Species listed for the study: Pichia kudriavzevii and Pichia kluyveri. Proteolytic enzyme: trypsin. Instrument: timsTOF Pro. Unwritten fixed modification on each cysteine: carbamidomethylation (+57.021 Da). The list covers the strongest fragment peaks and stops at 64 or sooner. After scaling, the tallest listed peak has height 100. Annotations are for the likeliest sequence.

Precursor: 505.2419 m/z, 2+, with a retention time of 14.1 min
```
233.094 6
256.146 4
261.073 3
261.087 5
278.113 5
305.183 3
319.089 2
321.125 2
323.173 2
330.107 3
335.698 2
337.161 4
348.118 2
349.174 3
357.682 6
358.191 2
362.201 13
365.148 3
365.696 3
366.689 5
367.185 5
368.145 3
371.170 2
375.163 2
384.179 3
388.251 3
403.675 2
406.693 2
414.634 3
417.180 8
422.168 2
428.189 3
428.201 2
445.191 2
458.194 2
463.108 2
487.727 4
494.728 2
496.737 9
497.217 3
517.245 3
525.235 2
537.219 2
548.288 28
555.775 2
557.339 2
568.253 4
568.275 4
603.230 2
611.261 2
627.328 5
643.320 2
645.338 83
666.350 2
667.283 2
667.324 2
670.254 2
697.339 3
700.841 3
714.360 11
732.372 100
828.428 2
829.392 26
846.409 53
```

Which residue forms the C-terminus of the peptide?
K (lysine).

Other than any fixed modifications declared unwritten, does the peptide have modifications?
No, nothing to report.

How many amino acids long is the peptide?
9 amino acid residues.

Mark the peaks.
305.18 (y3); 362.20 (y4); 548.29 (y5); 645.34 (y6); 323.17 (y6 2+); 732.37 (y7); 366.69 (y7 2+); 846.41 (y8); 278.11 (b2); 365.15 (b3); 627.33 (y6-H2O); 714.36 (y7-H2O); 357.68 (y7-H2O 2+); 829.39 (y8-NH3); 261.09 (b2-NH3); 348.12 (b3-NH3); 496.74 (precursor-NH3 2+); 371.17 (int SPW)

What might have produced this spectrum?
YNSPWGSAK (99%)

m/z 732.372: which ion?
Identity of m/z 732.372: y7 - the last 7 residues (SPWGSAK), charge 1+.